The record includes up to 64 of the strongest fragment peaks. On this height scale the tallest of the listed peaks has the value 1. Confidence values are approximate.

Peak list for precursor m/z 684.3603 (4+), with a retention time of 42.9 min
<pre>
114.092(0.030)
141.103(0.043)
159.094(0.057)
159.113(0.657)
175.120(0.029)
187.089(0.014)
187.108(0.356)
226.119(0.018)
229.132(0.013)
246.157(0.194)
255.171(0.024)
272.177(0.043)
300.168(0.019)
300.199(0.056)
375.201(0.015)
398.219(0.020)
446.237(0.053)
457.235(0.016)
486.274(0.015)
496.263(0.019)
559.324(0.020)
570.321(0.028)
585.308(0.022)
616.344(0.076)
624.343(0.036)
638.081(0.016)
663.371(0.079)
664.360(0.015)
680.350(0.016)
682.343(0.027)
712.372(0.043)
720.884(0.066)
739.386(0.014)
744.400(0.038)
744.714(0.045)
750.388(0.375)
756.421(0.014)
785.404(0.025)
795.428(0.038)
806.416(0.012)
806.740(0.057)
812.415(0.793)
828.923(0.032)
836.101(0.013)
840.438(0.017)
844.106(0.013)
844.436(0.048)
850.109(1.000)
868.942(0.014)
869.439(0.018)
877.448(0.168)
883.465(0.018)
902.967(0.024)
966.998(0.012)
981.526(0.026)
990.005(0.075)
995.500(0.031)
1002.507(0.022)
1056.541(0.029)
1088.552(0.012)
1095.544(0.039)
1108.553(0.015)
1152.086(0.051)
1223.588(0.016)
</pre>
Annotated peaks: 175.120 [y1+ +R], 246.157 [y2+ +A], 375.201 [y3+ +E], 446.237 [y4+ +A], 559.324 [y5+ +L], 616.344 [y6+ +G], 744.400 [y7+ +Q], 1056.541 [y10+ +PSQ], 663.371 [y12++ +RL], 720.884 [y13++ +D], 785.404 [y14++ +E], 828.923 [y15++ +S], 877.448 [y16++ +P], 990.005 [y18++ +PQ], 712.372 [y19+++ +R], 750.388 [y20+++ +N], 812.415 [y21+++ +W], 850.109 [y22+++ +L], 187.108 [b2+ +SV], 486.274 [b4+ +LW], 756.421 [b6+ +NR], 981.526 [b8+ +PQ], 1088.552 [b19++], 229.132 [y2-NH3+], 868.942 [y16-NH3++], 739.386 [b6-NH3+], 159.113 [a2+], 226.119 [int PQ], 457.235 [int WNR], 496.263 [int NRPQ], 570.321 [int LWNR], 159.094 [immonium W], 869.439 [y16-NH3++ isotope]
First choice: SVLWNRPQPSEDRLPSQQGLAEAR (firm)
Mods: none
Formula: C117H188N38O38
Monoisotopic mass: 2733.3947 Da
Mass error: +6.4 ppm
Cleavages seen: 18 of 23
Organism: Homo sapiens
Measured neutral mass: 2733.412 Da

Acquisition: Sample from Homo sapiens. Tandem mass spectra were obtained by HCD.